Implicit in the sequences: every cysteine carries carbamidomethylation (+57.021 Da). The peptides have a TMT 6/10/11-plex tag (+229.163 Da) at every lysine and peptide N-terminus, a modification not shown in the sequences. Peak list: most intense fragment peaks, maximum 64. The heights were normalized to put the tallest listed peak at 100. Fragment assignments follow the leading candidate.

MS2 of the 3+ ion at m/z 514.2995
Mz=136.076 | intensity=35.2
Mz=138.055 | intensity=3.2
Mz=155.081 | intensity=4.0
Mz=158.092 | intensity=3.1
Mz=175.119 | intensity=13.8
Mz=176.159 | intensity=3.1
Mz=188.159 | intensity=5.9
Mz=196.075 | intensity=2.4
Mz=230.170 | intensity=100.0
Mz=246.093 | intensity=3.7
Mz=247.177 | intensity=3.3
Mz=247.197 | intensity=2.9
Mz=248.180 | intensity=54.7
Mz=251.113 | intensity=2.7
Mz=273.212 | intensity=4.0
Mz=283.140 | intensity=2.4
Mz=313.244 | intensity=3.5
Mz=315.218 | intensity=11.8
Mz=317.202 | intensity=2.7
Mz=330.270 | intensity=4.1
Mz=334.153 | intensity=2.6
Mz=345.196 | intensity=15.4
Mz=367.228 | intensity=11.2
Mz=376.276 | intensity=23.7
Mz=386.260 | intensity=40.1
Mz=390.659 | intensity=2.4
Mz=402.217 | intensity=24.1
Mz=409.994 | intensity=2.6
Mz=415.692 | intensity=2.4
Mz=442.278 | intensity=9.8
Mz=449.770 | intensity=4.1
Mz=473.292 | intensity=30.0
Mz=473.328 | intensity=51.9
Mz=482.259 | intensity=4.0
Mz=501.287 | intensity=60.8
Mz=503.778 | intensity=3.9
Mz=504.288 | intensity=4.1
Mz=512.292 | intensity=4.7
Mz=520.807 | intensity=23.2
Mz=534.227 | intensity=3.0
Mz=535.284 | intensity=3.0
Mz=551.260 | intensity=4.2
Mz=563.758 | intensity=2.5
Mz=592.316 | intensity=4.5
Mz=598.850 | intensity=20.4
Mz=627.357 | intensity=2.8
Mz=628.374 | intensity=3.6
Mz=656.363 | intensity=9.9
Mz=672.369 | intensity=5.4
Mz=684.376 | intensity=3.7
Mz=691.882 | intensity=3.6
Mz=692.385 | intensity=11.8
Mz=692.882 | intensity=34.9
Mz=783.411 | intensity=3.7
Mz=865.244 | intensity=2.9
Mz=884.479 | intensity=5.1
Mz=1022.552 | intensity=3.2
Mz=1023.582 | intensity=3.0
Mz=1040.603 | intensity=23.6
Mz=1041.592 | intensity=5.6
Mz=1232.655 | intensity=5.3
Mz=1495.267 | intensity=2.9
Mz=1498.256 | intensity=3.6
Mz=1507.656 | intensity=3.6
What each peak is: 230.170 is intact tag | 283.140 is int. PGQ | 315.218 is y(3) 2+ | 317.202 is a(1) | 345.196 is b(1) | 376.276 is y(1) | 402.217 is b(2) | 473.292 is a(3) | 473.328 is y(2) | 501.287 is b(3) | 512.292 is y(7)-NH3 2+ | 520.807 is y(7) 2+ | 598.850 is y(9) 2+ | 1023.582 is y(7)-NH3 | 1040.603 is y(7)
Putative peptide: DGVPGQERPK
Confidence: 0.99
Other candidates: nothing close
Chemical formula: C61[13C]8H115N17[15N]2O20
Theoretical neutral mass: 1539.8775 Da
Precursor mass error: -0.5 ppm
Bond coverage: 6 of 9
Precursor neutral mass: 1539.877 Da

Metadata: The specimen is from Homo sapiens. Conditions of this sample: material: lung tissue; clinical group: never-smoker lung adenocarcinoma without EGFR or ALK alteration; extract: tryptic peptides, high-pH reversed-phase fraction, global proteome; fraction: 5. Cleaved with trypsin. Instrument: Q Exactive; fragmentation: HCD.